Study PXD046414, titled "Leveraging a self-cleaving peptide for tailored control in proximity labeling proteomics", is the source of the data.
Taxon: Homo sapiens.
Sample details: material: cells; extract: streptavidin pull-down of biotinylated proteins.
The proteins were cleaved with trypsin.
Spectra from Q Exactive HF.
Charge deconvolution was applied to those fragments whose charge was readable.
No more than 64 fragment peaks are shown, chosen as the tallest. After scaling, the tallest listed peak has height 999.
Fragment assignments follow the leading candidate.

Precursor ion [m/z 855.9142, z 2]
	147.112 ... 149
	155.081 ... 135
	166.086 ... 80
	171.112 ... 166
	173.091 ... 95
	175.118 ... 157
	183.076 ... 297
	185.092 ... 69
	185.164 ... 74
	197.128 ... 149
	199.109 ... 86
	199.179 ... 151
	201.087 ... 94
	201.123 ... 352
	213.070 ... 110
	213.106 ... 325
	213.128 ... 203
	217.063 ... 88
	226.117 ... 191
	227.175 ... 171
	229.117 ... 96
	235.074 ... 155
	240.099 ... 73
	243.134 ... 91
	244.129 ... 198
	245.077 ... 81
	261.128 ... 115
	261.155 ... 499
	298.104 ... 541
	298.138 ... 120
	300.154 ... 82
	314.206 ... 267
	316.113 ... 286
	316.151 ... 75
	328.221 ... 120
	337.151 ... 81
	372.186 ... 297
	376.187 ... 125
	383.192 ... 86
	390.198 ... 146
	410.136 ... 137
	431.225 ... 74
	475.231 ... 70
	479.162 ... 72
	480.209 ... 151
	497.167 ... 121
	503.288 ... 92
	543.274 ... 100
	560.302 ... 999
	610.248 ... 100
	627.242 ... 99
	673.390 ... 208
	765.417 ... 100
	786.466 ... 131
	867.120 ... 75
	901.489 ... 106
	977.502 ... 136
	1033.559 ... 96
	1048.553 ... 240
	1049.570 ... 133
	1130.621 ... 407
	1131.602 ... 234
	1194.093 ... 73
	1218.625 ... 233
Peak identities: 147.112 is y1; 171.112 is internal IG; 173.091 is a2; 183.076 is b2-H2O; 199.179 is internal LI-CO; 201.087 is b2; 201.123 is internal LS; 217.063 is internal SM[Oxidation]-H2O; 227.175 is internal LI; 229.117 is internal DL; 235.074 is internal SM[Oxidation]; 243.134 is internal LE; 244.129 is y2-NH3; 261.155 is y2; 298.104 is b3-H2O; 298.138 is internal DLS-H2O; 300.154 is internal ADL; 316.113 is b3; 316.151 is internal DLS; 372.186 is y3-H2O; 376.187 is internal FDL; 390.198 is y3; 410.136 is internal M[Oxidation]FD; 497.167 is internal SM[Oxidation]FD; 503.288 is y4; 543.274 is y5-NH3; 560.302 is y5; 673.390 is y6; 786.466 is y7; 901.489 is y8; 1048.553 is y9; 1131.602 is y10-CH4SO
Shortlist:
1. EADLSM[Oxidation]FDLIGLENK (prob. 0.99)
Mods: oxidation on M6
Chemical formula: C74H119N17O27S
Monoisotopic mass: 1709.8182 Da
Precursor mass error: -2.5 ppm
Share of listed intensity explained: 61%
Bond coverage: 11 of 14
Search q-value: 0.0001
From protein: E1A-binding protein p400 (EP400, Q96L91)
Residues: 1407-1421
Stretches of unproven order: E1-A2, L4-M6